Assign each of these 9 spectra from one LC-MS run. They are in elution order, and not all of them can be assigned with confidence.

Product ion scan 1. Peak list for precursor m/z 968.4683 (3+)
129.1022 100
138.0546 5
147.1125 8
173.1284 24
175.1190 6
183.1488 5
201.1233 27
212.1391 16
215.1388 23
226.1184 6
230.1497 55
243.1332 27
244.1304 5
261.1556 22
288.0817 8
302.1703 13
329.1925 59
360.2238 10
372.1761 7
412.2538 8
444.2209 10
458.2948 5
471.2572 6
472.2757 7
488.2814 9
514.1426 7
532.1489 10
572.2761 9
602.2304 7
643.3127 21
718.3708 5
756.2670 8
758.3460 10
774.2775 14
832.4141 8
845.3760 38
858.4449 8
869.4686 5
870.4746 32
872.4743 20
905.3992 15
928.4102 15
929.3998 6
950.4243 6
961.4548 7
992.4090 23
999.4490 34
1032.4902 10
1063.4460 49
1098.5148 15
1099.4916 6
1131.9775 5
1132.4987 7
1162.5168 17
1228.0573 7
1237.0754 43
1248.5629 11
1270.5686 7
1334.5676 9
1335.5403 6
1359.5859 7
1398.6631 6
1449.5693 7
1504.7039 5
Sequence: SLTKPLAENEEGEKQSEAENTEQVNK via the M+1 peak
Chance of being right: 90%
Calculated monoisotopic mass: 2901.3840 Da
Bond coverage: 13 of 25
Fragment annotation:
mz,ion
147.1125,y1+
261.1556,y2+
360.2238,y3+
488.2814,y4+
718.3708,y6+
832.4141,y7+
961.4548,y8+
1032.4902,y9+
1248.5629,y11+
1504.7039,y13+
1237.0754,y22++
201.1233,b2+
302.1703,b3+
1398.6631,b13+
129.1022,y1-H2O+
244.1304,y2-NH3+
471.2572,y4-NH3+
1359.5859,y12-NH3+
1228.0573,y22-H2O++
412.2538,b4-H2O+
173.1284,a2+

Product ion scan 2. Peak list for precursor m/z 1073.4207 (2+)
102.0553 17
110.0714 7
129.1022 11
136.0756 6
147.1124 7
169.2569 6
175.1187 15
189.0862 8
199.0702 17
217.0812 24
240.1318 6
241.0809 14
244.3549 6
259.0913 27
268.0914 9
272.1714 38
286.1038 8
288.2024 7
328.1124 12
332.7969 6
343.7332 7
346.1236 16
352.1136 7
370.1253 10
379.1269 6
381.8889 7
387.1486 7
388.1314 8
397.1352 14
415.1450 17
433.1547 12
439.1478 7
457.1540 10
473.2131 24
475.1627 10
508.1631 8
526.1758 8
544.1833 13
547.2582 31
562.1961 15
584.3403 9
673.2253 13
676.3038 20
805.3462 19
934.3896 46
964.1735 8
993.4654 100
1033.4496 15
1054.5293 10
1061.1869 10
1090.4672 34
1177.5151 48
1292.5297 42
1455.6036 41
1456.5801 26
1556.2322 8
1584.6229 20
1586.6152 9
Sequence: ESSEEEYDSGVEEEGW(+31.99)PR
Chance of being right: 90%
Calculated monoisotopic mass: 2144.8294 Da
Mass error: -1.2 ppm
Bond coverage: 14 of 17
Fragment annotation:
mz,ion
175.1187,y1+
272.1714,y2+
547.2582,y4+
676.3038,y5+
805.3462,y6+
934.3896,y7+
1033.4496,y8+
1090.4672,y9+
1177.5151,y10+
1292.5297,y11+
1455.6036,y12+
1584.6229,y13+
217.0812,b2+
433.1547,b4+
562.1961,b5+
473.2131,y3-NH3+
199.0702,b2-H2O+
286.1038,b3-H2O+
415.1450,b4-H2O+
544.1833,b5-H2O+
673.2253,b6-H2O+
102.0553,a1+
189.0862,a2+
241.0809,int EE-H2O
259.0913,int EE
328.1124,int SEE-H2O
346.1236,int SEE
370.1253,int EEE-H2O
388.1314,int EEE
475.1627,int SEEE
136.0756,imm(Y)

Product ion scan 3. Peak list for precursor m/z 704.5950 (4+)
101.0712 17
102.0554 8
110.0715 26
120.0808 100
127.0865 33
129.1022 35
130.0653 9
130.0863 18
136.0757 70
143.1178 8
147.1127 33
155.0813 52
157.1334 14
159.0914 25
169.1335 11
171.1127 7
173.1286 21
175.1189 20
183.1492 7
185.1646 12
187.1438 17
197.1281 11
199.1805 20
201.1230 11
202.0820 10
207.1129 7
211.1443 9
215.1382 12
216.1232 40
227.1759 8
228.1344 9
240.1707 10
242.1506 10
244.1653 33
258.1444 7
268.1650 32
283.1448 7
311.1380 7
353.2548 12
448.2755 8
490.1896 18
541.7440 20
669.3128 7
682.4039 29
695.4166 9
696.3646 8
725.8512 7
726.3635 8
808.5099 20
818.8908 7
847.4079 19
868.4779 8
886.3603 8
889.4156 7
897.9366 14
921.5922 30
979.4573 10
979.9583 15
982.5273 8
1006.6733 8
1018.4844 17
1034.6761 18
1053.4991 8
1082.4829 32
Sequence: GPLINSEFYTGWLDHW(+31.99)GQPHSTIK
Chance of being right: 30%
Fragment annotation:
mz,ion
147.1127,y1+
448.2755,y4+
228.1344,y6+++
669.3128,y11++
725.8512,y12++
818.8908,y13++
847.4079,y14++
897.9366,y15++
979.4573,y16++
155.0813,b2+
268.1650,b3+
129.1022,y1-H2O+
130.0863,y1-NH3+
889.4156,y15-NH3++
127.0865,a2+
240.1707,a3+
183.1492,int PL-CO
187.1438,int TI-CO
197.1281,int TI-H2O
199.1805,int LI-CO
202.0820,int NS
211.1443,int PL
215.1382,int TI
227.1759,int LI
283.1448,int FY-CO
311.1380,int FY
101.0712,imm(Q)
102.0554,imm(E)
110.0715,imm(H)
120.0808,imm(F)
136.0757,imm(Y)
159.0914,imm(W)
979.9583,y16++ isotope

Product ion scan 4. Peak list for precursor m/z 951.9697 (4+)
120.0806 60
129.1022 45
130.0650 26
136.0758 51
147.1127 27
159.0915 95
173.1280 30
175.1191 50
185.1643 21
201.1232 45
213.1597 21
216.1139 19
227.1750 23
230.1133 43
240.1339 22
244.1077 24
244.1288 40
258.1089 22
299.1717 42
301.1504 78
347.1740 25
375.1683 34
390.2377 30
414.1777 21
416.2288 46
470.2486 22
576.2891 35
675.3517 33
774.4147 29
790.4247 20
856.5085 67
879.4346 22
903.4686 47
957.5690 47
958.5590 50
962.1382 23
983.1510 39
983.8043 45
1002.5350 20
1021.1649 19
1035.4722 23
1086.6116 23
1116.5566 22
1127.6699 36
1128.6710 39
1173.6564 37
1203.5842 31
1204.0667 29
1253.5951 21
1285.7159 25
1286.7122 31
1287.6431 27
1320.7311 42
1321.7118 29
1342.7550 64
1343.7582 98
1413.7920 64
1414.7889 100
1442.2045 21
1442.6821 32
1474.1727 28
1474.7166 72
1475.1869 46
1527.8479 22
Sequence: ISGWTQALPDMVVSHLFGKEEM(+15.99)QSN(+0.98)VEVVHTYR
Chance of being right: 65%
Could also be: ISGWTQALPDMVVSHLFGKEEM(+15.99)Q(+0.98)SNVEVVHTYR [15%]; ISGWTQALPDMVVSHLFGKEEM(+15.99)QSNVEVVHTYR via the M+1 peak [5%]
Fragment annotation, taking the likeliest candidate:
mz,ion
175.1191,y1+
576.2891,y4+
675.3517,y5+
774.4147,y6+
903.4686,y7+
1002.5350,y8+
1035.4722,y17++
1204.0667,y20++
1253.5951,y21++
1474.7166,y25++
1021.1649,y26+++
201.1232,b2+
240.1339,b3-H2O+
1442.6821,b26-H2O++
173.1280,a2+
301.1504,int TQA
120.0806,imm(F)
136.0758,imm(Y)
159.0915,imm(W)

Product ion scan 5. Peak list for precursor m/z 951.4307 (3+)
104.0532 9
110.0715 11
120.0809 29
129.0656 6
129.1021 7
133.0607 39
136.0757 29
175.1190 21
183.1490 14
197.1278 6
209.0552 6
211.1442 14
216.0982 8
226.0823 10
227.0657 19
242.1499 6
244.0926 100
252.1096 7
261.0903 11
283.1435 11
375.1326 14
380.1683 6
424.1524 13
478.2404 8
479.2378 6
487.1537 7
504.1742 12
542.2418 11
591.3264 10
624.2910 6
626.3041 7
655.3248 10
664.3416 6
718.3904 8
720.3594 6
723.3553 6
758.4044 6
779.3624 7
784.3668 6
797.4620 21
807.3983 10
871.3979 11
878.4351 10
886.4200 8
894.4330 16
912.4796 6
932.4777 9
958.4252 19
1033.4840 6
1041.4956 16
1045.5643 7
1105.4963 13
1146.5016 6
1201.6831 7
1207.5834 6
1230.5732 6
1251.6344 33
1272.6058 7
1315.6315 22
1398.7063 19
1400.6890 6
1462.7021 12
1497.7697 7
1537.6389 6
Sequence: DQMEYMLQN(+0.98)HVFPLFSSELGYM(+15.99)R
Chance of being right: 75%
Could also be: DQMEYMLQ(+0.98)NHVFPLFSSELGYM(+15.99)R [15%]
Fragment annotation, taking the likeliest candidate:
mz,ion
175.1190,y1+
542.2418,y4+
655.3248,y5+
784.3668,y6+
871.3979,y7+
958.4252,y8+
1105.4963,y9+
1315.6315,y11+
1462.7021,y12+
244.0926,b2+
375.1326,b3+
504.1742,b4+
1537.6389,b12+
478.2404,y4-CH4SO+
591.3264,y5-CH4SO+
807.3983,y7-CH4SO+
894.4330,y8-CH4SO+
1041.4956,y9-CH4SO+
1251.6344,y11-CH4SO+
1398.7063,y12-CH4SO+
1497.7697,y13-CH4SO+
1230.5732,y20-H2O++
226.0823,b2-H2O+
227.0657,b2-NH3+
487.1537,b4-NH3+
216.0982,a2+
183.1490,int PL-CO
211.1442,int PL
242.1499,int LQ
261.0903,int ME
424.1524,int MEY
104.0532,imm(M)
110.0715,imm(H)
120.0809,imm(F)
136.0757,imm(Y)

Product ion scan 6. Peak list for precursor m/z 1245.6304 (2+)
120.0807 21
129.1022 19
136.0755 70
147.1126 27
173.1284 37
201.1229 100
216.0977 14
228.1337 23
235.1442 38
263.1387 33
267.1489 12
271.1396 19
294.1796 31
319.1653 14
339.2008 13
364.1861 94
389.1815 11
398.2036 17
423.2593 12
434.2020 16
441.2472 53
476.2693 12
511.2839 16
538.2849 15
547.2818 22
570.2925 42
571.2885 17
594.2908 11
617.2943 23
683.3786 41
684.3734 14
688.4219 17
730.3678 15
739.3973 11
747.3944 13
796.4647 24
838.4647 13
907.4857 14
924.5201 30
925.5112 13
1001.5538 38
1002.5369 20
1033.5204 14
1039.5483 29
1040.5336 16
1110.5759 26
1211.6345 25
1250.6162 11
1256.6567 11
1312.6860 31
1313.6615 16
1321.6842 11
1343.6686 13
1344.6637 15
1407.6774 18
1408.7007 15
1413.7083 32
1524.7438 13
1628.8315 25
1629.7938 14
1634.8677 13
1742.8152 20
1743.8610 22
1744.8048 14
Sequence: TVYVGNLN(+0.98)SQTTTADQLLEFFK
Chance of being right: 50%
Could also be: TVYVGNLNSQTTTADQLLEFFK via the M+1 peak [25%]; TVYVGNLNSQ(+0.98)TTTADQLLEFFK [25%]
Fragment annotation, taking the likeliest candidate:
mz,ion
147.1126,y1+
294.1796,y2+
441.2472,y3+
570.2925,y4+
683.3786,y5+
796.4647,y6+
924.5201,y7+
1039.5483,y8+
1110.5759,y9+
1211.6345,y10+
1312.6860,y11+
1413.7083,y12+
1628.8315,y14+
1743.8610,y15+
201.1229,b2+
364.1861,b3+
747.3944,b7+
129.1022,y1-H2O+
907.4857,y7-NH3+
1524.7438,y13-NH3+
617.2943,b6-NH3+
730.3678,b7-NH3+
173.1284,a2+
216.0977,int SQ
228.1337,int NL
235.1442,int VY-CO
263.1387,int VY
271.1396,int VGN
434.2020,int YVGN
120.0807,imm(F)
136.0755,imm(Y)

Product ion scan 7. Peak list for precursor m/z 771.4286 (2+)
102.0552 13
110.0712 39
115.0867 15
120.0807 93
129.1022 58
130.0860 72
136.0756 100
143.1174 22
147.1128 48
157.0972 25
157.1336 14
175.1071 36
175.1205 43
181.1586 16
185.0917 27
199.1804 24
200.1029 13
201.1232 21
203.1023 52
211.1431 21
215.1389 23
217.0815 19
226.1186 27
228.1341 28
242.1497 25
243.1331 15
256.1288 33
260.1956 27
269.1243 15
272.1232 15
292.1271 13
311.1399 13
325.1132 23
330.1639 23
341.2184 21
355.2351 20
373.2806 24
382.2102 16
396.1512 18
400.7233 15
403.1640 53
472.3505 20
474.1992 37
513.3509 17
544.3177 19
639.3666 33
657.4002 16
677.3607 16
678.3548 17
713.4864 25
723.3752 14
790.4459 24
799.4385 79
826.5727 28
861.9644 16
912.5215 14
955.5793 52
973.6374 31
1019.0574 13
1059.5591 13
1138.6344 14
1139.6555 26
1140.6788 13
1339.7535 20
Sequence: (+27.99)-AGVM(+15.99)ALANLLQIQR
Chance of being right: 90%
Calculated monoisotopic mass: 1540.8395 Da
Mass error: +2.0 ppm
Bond coverage: 7 of 13
Fragment annotation:
mz,ion
175.1205,y1+
544.3177,y4+
657.4002,y5+
955.5793,y8+
256.1288,b3+
403.1640,b4+
474.1992,b5+
228.1341,a3+

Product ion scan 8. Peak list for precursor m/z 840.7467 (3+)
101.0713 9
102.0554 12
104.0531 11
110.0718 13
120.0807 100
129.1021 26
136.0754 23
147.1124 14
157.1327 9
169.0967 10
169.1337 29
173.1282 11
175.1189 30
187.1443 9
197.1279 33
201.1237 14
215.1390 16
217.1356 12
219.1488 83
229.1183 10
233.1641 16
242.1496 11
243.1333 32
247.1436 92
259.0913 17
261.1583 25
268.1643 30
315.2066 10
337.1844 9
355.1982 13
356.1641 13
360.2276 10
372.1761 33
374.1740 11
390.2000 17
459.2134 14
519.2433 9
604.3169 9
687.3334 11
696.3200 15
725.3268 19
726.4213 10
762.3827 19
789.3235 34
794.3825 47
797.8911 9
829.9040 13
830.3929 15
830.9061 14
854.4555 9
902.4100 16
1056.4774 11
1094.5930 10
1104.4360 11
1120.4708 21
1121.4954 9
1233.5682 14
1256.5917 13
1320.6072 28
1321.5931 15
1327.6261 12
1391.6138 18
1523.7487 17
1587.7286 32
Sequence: VFLEELMAPVASIW(+31.99)LSQDM(+15.99)HR
Chance of being right: 90%
Calculated monoisotopic mass: 2519.2189 Da
Mass error: -0.2 ppm
Bond coverage: 12 of 20
Fragment annotation:
mz,ion
175.1189,y1+
459.2134,y3+
789.3235,y6+
902.4100,y7+
1120.4708,y8+
1233.5682,y9+
1320.6072,y10+
1391.6138,y11+
696.3200,y11++
1587.7286,y13+
794.3825,y13++
829.9040,y14++
247.1436,b2+
360.2276,b3+
725.3268,y6-CH4SO+
1056.4774,y8-CH4SO+
1256.5917,y10-CH4SO+
1523.7487,y13-CH4SO+
762.3827,y13-CH4SO++
219.1488,a2+
169.0967,int AP
169.1337,int PV-CO
173.1282,int SI-CO
197.1279,int PV
201.1237,int SI
215.1390,int LE-CO
233.1641,int FL-CO
243.1333,int LE
259.0913,int EE
261.1583,int FL
268.1643,int APV
355.1982,int PVAS
356.1641,int ELM-H2O
372.1761,int LEE
374.1740,int ELM
390.2000,int FLE
519.2433,int FLEE
101.0713,imm(Q)
102.0554,imm(E)
104.0531,imm(M)
110.0718,imm(H)
120.0807,imm(F)

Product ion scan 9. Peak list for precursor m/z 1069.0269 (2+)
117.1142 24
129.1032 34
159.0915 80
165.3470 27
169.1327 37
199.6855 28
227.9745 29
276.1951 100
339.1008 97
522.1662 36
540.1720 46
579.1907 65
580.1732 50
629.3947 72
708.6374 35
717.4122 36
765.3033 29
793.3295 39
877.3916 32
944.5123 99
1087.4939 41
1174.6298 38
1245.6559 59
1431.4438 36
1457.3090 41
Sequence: (+27.99)-YM(+15.99)NSGPVVAMVWEGLNVVK
Chance of being right: 40%
Fragment annotation:
mz,ion
629.3947,y6+
944.5123,y8+
1174.6298,y10+
1245.6559,y11+
339.1008,b2+
540.1720,b4+
129.1032,y1-H2O+
522.1662,b4-H2O+
579.1907,b5-H2O+
580.1732,b5-NH3+
159.0915,imm(W)

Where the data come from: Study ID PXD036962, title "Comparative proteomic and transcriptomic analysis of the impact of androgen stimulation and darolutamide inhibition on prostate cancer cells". Origin (species): Homo sapiens. Androgen-sensitive VCaP prostate cancer cells were stimulated with the synthetic androgen R1881 and treated with the AR antagonist darolutamide, and profiled by label-free proteomics at two time points. The study compares protein responses with transcript responses to androgen stimulation and AR inhibition. VCaP cells lysed in 5% SDS, trypsin digestion (S-trap), high-pH reverse phase fractionation into 6 fractions, 2 h nanoLC-MS/MS on Q Exactive Plus, label-free quantification with MaxQuant. Sample conditions: strain: VCaP; material: prostate cancer cell line. The peptides result from digestion with trypsin. Spectra were acquired by HCD fragmentation; the instrument was Q Exactive Plus.